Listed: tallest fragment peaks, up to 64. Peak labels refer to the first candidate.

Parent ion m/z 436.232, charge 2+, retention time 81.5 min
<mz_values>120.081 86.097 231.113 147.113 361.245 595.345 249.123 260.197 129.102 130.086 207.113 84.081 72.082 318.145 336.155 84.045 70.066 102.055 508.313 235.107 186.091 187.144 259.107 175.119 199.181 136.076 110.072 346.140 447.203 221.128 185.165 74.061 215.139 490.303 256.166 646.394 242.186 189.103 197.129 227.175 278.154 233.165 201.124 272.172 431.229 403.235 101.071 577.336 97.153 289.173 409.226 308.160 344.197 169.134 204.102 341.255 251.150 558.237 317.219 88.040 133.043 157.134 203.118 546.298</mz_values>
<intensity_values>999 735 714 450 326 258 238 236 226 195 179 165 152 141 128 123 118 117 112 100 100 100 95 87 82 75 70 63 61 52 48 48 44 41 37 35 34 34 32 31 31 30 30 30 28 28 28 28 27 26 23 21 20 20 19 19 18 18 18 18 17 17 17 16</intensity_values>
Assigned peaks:
mz,ion
74.061,imm T
84.045,imm E-H2O
84.081,imm K-NH3
86.097,imm L/I
102.055,a1
120.081,imm F
129.102,y1-H2O
130.086,y1-NH3
147.113,y1
187.144,int(TL-CO)
197.129,int(TL-H2O)
207.113,int(FS-CO)
215.139,int(TL)
235.107,int(FS)
242.186,y2-H2O
249.123,a2
259.107,b2-H2O
260.197,y2
289.173,y5-H2O++
336.155,a3
346.140,b3-H2O
361.245,y3
490.303,y4-H2O
508.313,y4
577.336,y5-H2O
595.345,y5
Possible peptides:
#1 EFSFTLK (confidence 99%)
Molecular formula: C42H62N8O12; Calculated monoisotopic mass: 870.4487 Da; Share of listed intensity explained: 69%; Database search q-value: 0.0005; Source protein: DNA primase small subunit (Prim1, P20664); Location: 44-50; Species: Mus musculus; Neutral mass: 870.449 Da

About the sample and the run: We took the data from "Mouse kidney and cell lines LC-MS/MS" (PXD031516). The sample comes from Mus musculus. Digested with trypsin. Fragmentation: HCD.